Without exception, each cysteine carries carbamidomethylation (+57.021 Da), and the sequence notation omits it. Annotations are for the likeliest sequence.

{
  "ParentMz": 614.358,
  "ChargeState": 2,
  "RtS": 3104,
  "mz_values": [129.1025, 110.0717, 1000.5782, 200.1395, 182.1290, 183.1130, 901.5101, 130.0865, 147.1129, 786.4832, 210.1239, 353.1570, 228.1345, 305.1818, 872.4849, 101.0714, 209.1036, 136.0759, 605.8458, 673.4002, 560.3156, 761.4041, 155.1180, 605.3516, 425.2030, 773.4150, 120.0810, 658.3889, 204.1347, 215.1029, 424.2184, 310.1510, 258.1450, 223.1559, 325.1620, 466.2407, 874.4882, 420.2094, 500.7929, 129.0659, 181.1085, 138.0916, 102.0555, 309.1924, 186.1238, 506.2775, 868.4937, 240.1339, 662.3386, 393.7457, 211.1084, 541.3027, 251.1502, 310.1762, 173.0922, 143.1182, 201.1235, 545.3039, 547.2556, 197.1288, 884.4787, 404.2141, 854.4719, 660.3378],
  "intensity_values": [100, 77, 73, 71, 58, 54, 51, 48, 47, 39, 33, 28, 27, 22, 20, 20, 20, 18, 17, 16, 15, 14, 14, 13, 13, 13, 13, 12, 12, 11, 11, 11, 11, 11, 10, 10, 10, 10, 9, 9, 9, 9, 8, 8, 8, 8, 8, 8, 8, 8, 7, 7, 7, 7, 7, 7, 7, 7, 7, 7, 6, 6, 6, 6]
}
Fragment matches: 147.1129 is y1; 404.2141 is y4; 560.3156 is y5; 673.4002 is y6; 786.4832 is y7; 393.7457 is y7^2; 901.5101 is y8; 1000.5782 is y9; 500.7929 is y9^2; 228.1345 is b2; 541.3027 is b10^2; 129.1025 is y1-H2O; 130.0865 is y1-NH3; 258.1450 is y2-H2O; 884.4787 is y8-NH3; 210.1239 is b2-H2O; 211.1084 is b2-NH3; 309.1924 is b3-H2O; 310.1762 is b3-NH3; 424.2184 is b4-H2O; 425.2030 is b4-NH3; 101.0714 is a1; 200.1395 is a2; 605.3516 is precursor-H2O^2; 605.8458 is precursor-NH3^2; 129.0659 is internal AG; 215.1029 is internal VD; 102.0555 is imm E
Candidate: QVVDLIRAGEK (almost certain, 99%)
Modified residues: none; Formula: C53H94N16O17; Backbone bonds with an ion: 7 of 10; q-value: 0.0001; Protein's organism: Mus musculus; Observed mass: 1226.701 Da; Order not shown by the fragments: Q1-V2, A8-E10

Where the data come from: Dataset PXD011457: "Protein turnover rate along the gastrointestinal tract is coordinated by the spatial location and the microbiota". The biological source of the sample is Mus musculus. Recorded for this sample: fraction: SAX fraction pH 11. Digestion enzyme: trypsin. The peptide ions were fragmented by HCD.